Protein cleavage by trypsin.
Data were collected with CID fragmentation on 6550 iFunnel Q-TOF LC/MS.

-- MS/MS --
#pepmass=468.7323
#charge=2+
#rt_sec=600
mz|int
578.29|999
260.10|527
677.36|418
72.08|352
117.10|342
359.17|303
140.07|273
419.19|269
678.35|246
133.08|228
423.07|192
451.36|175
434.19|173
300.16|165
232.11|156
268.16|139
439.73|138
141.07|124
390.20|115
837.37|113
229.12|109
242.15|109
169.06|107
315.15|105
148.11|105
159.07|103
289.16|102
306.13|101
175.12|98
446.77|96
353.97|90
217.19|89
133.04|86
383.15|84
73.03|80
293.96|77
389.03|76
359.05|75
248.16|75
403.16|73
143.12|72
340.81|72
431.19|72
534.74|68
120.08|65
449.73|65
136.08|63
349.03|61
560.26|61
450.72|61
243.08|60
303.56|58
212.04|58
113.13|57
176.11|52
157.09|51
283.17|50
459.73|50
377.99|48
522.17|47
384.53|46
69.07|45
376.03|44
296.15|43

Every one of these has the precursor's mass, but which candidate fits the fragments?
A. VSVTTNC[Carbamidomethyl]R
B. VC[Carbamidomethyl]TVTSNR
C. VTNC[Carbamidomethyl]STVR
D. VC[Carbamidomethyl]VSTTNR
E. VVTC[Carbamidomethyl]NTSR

The answer is D, VC[Carbamidomethyl]VSTTNR.

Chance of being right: 98%
Assignments: y(5) (578.29) | b(2) (260.10) | y(6) (677.36) | immonium V (72.08) | b(3) (359.17) | y(7)²⁺ (419.19) | a(2) (232.11) | y(3) (390.20) | y(7) (837.37) | y(2) (289.16) | y(1) (175.12) | immonium C(cam) (133.04) | y(5)-H2O (560.26) | parent-H2O²⁺ (459.73)